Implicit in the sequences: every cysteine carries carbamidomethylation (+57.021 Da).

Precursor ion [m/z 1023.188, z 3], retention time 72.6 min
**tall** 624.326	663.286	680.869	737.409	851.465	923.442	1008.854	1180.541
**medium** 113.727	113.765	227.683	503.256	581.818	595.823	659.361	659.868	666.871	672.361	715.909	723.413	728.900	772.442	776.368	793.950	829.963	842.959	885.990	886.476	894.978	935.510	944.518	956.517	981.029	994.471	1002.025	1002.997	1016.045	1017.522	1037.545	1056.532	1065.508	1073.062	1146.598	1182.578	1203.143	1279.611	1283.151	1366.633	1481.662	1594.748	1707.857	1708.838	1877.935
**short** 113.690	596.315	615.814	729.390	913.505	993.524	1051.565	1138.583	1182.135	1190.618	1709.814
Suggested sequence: RLEK[Carbamyl]EVGTPHGIILDSVDAAFICPGSSR (confidence 70%); else [Carbamyl]-RLEKEVGTPHGIILDSVDAAFICPGSSR (confidence 5%)
The peaks do not settle the modification site.
Marked peaks under the best match:
- 503.256: y5+
- 595.823: b10++
- 615.814: b11-NH3++
- 624.326: b11++
- 663.286: y6+
- 672.361: b12-NH3++
- 680.869: b12++
- 728.900: b13-NH3++
- 737.409: b13++
- 776.368: y7+
- 793.950: b14++
- 842.959: b15-NH3++
- 851.465: b15++
- 886.476: b16-NH3++
- 894.978: b16++
- 923.442: y8+
- 935.510: b17-H2O++
- 944.518: b17++
- 956.517: b8+
- 993.524: b18-NH3++
- 994.471: y9+
- 1002.025: b18++
- 1017.522: precursor-NH3+++
- 1037.545: b19++
- 1056.532: y20++
- 1065.508: y10+
- 1073.062: b20++
- 1146.598: b21++
- 1180.541: y11+
- 1190.618: b10+
- 1203.143: b22++
- 1279.611: y12+
- 1283.151: b23++
- 1366.633: y13+
- 1481.662: y14+
- 1594.748: y15+
- 1877.935: y18+

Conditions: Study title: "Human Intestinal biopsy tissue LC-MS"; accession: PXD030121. The sample was prepared from Homo sapiens. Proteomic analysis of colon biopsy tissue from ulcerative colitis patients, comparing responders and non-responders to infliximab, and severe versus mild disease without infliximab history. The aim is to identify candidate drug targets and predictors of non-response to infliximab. Sample conditions: material: colon biopsy tissue; clinical group: severe ulcerative colitis; treatment: none (no infliximab history). Protease: trypsin. Note that the data were acquired on Orbitrap Exploris 480 with HCD fragmentation.